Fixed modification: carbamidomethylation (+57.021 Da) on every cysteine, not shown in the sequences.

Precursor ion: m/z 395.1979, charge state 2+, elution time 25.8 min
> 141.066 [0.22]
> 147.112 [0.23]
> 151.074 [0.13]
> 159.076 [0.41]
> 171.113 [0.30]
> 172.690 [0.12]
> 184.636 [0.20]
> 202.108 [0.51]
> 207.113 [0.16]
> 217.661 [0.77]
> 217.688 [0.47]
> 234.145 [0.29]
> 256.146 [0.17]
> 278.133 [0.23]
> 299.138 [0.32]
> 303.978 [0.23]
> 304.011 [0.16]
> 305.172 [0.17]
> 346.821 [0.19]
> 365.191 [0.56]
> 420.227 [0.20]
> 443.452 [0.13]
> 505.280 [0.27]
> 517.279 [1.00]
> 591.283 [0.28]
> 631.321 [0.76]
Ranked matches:
- GTNPWSK	99%
PTMs: none | Elemental formula: C35H52N10O11 | Error: -0.6 ppm | Intensity explained: 37% | Source protein: Pyruvate dehydrogenase E1 subunit alpha 1a isoform X1 (pdha1a, A0AC58JI97) | Taxon: Danio rerio | Neutral mass: 788.381 Da
Peak annotations:
- 517.28: y4+
- 631.32: y5+
- 159.08: b2+
- 234.15: y2+
- 147.11: y1+
- 141.07: b2-H2O+
- 420.23: y3+

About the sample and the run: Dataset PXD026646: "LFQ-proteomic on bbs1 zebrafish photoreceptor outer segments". The sample was obtained from Danio rerio. The sample: material: photoreceptor outer segments (retina); genotype: wild type sibling; time: adult, 5 months; extract: sucrose gradient enriched outer segments. Proteins were proteolysed with trypsin. Note that the data were acquired on Q Exactive HF with HCD fragmentation.